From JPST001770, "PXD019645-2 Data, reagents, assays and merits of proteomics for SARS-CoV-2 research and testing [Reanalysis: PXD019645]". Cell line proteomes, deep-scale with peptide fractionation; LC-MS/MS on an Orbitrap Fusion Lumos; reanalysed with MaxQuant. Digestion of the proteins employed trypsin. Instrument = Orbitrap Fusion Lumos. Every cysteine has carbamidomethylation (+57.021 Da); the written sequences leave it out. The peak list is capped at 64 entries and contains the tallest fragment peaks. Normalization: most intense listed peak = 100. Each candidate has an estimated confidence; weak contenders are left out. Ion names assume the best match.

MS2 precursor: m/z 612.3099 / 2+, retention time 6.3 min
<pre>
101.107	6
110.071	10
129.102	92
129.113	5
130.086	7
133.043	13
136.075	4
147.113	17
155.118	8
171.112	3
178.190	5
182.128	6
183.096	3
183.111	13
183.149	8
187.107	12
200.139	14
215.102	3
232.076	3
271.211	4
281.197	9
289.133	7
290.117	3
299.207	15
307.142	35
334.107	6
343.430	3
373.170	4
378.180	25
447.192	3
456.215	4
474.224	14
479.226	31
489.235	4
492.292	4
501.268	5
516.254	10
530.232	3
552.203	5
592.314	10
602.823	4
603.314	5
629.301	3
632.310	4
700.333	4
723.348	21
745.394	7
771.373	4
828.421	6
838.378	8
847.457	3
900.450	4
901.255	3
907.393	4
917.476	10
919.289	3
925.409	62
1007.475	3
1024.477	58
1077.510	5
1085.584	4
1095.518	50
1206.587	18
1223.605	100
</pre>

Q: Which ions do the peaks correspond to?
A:
y1: 147.11
y2: 307.14
y3: 378.18
y4: 479.23
y5: 592.31
y6: 723.35
y7: 838.38
y8: 925.41
y9: 1024.48
y10: 1095.52
b2: 200.14
b3: 299.21
b5: 501.27
b6: 632.31
b7: 745.39
b9: 917.48
b10: 1077.51
y1-H2O: 129.10
y1-NH3: 130.09
y2-H2O: 289.13
y2-NH3: 290.12
y8-H2O: 907.39
b2-H2O: 182.13
b2-NH3: 183.11
b3-H2O: 281.20
b8-H2O: 828.42
b9-NH3: 900.45
a1: 101.11
a3: 271.21
prec: 1223.61
AV internal: 171.11
VS internal: 187.11
AC internal: 232.08
SDM internal: 334.11
AVSD internal: 373.17
SDML internal: 447.19
immonium C(cam): 133.04

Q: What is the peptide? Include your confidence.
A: {"KAVSDMLTACK": "firm"}

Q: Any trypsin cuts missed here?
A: n = 1; after K1.

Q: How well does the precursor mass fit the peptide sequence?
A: Error +0.2 ppm vs. calculated m/z 612.3098.

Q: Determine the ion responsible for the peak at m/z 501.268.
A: At m/z 501.268 the ion is b5, which denotes the first 5 residues (KAVSD), charge 1+.

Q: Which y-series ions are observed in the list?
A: y1, y2, y3, y4, y5, y6, y7, y8, y9 and y10.